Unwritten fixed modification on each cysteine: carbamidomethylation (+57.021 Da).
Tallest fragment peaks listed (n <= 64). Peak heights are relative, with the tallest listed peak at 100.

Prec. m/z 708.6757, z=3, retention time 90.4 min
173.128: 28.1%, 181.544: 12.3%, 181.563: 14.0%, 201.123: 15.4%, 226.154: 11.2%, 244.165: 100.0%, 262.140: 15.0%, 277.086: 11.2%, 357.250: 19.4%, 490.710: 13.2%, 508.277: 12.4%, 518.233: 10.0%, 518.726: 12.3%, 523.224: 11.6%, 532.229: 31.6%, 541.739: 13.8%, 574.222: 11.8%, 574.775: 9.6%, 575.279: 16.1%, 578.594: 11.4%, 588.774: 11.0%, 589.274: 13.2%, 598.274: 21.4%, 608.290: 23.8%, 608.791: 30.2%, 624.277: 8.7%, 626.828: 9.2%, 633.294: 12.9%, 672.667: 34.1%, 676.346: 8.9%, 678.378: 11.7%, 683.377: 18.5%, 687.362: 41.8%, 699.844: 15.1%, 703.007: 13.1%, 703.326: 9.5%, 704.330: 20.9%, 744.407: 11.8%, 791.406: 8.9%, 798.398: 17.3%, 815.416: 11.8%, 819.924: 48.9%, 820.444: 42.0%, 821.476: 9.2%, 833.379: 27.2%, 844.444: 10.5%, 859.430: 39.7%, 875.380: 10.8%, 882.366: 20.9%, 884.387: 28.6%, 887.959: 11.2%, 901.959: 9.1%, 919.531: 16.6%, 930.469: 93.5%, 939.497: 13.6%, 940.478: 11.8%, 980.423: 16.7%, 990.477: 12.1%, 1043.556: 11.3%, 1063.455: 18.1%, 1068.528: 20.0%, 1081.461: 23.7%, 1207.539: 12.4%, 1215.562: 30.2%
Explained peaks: y2 +PK (244.165), y3 +L (357.250), y6 +CNL (744.407), y7 +D (859.430), y8 +A (930.469), y9 +L (1043.556), b6 (704.330), b7 +E (833.379), b8²⁺ +M(ox) (490.710), b9 +T (1081.461), b11²⁺ +LA (633.294), b15²⁺ (884.387), y2-H2O (226.154), b9-H2O (1063.455), b9-H2O²⁺ (532.229), b10-H2O²⁺ (588.774), b15-H2O²⁺ (875.380), int. EM(ox) (277.086), b10-H2O²⁺ M+1 (589.274)
Possible identities: {"RFLDGDEM(ox)TLADCNLLPK": 0.99}
Modified residues: oxidation on M8 | Elemental formula: C90H146N24O31S2 | Share of listed intensity explained: 40% | Bonds covered: 9 of 17 | Protein: Chloride intracellular channel protein 4 (Clic4, Q9QYB1) | Residues: 177-194 | Taxon: Mus musculus | Precursor neutral mass: 2123.005 Da
Likely interfering peptide: TVM(ox)ENFVAFVDK (2+), giving b2 (201.123), y2 (262.140), y4 (508.277), y6 (678.378), y8 (939.497), y9 (1068.528), y10 (1215.562)

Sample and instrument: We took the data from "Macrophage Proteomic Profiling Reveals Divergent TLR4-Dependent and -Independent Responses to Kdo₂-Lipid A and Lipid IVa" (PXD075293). The sample was sourced from Mus musculus. Immortalized mouse bone-marrow-derived macrophages were stimulated with hexa-acylated Kdo2-lipid A or tetra-acylated lipid IVa extracellularly, by transfection, or by Pam3CSK4 priming followed by transfection (non-canonical inflammasome stimulation), and profiled by label-free proteomics. These runs are a pilot comparing acyloxyacyl hydrolase (AOAH) knockout and wild-type macrophages under double stimulation with Kdo2-lipid A. Proteins were subjected to digestion with trypsin. Fragmentation was carried out by HCD, with LTQ Orbitrap Elite as the instrument.